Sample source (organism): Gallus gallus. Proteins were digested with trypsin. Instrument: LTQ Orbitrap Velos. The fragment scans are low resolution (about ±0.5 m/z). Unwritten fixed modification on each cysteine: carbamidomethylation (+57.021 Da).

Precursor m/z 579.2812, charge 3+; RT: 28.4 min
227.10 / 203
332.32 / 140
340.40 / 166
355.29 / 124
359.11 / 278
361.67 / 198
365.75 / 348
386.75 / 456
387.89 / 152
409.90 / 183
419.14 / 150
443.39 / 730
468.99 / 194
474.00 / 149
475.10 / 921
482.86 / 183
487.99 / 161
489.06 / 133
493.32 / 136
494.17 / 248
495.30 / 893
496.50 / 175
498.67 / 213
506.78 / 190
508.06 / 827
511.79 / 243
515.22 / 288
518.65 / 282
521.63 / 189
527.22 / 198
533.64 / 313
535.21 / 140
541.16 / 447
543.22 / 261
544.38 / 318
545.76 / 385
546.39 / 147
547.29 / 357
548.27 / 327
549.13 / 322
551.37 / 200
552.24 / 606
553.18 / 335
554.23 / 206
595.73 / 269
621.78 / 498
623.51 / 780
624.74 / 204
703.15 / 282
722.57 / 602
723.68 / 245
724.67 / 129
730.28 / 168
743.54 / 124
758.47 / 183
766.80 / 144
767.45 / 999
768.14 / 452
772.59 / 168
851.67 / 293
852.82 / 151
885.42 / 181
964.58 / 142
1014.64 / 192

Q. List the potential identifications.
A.
1) CKEQPELEVQYQGK	0.99

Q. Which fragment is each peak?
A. {"495.30": "y4", "508.06": "b8(2+)", "623.51": "y5", "443.39": "b7(2+)", "722.57": "y6", "621.78": "b10(2+)", "386.75": "b6(2+)", "547.29": "y9(2+)", "851.67": "y7", "703.15": "b11(2+)", "723.68": "y6 iso1", "1014.64": "b8", "482.86": "y8(2+)", "885.42": "b7", "496.50": "y4 iso1", "772.59": "b6", "852.82": "y7 iso1", "546.39": "b4", "964.58": "y8", "332.32": "y3"}